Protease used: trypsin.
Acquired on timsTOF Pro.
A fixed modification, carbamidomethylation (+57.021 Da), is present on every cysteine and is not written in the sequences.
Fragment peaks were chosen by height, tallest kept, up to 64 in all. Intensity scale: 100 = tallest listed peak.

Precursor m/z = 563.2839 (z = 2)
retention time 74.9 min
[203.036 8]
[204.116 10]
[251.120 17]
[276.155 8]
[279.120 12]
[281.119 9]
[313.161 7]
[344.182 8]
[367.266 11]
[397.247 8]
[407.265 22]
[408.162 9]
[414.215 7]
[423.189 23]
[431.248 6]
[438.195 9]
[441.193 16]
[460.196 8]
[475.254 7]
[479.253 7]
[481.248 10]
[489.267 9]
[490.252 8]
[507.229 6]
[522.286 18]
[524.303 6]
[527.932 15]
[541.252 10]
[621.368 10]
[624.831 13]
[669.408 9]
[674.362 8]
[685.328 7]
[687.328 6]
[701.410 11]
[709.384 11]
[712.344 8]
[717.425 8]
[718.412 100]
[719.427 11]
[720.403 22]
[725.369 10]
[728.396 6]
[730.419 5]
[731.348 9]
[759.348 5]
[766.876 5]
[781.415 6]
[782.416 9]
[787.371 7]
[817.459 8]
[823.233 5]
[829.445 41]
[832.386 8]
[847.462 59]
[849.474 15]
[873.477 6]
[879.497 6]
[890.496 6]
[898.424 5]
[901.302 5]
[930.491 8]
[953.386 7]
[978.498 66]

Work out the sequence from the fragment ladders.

Precursor m/z = 563.2839, charge = 2+, neutral mass = 1124.553 Da.

y series, C-terminal end first, starting from the mass of water plus a proton (19.018):
y? 407.265: +388.247 = residues left unassigned
y? 522.286: +115.021 = D
y? 621.368: +99.082 = V
y? 718.412: +97.044 = P
y? 847.462: +129.050 = E
y? 978.498: +131.036 = M
From the final y ion to the whole peptide (MH+): 147.06 = F

Series: b; read from: N-terminus; start: a proton (1.007):
b2 279.120: +278.113 = a gap that may be F + M (this step gives no order)
b3 408.162: +129.042 = E
b? 832.386: +424.224 = residues left unassigned
Last b ion to MH+ minus water: 275.16 = a gap that may be F + K (this step gives no order)

Across the two ladders, b 832.386 to the complement of y 407.265: 113.08 = L/I

Reading, N- to C-terminus: FMEPVDL[gap 275.16] (unresolved stretches are given as masses). Any L could be I.

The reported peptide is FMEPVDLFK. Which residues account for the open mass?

Gap 275.16 -> FK (275.163)
The whole peptide comes to 1124.558 Da, against 1124.553 measured.

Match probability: 99%
Fragment assignments: 407.265: y3, 522.286: y4, 621.368: y5, 718.412: y6, 847.462: y7, 978.498: y8, 279.120: b2, 408.162: b3, 832.386: b7, 829.445: y7-H2O, 481.248: y8-NH3^2+, 251.120: a2, 475.254: internal VDLF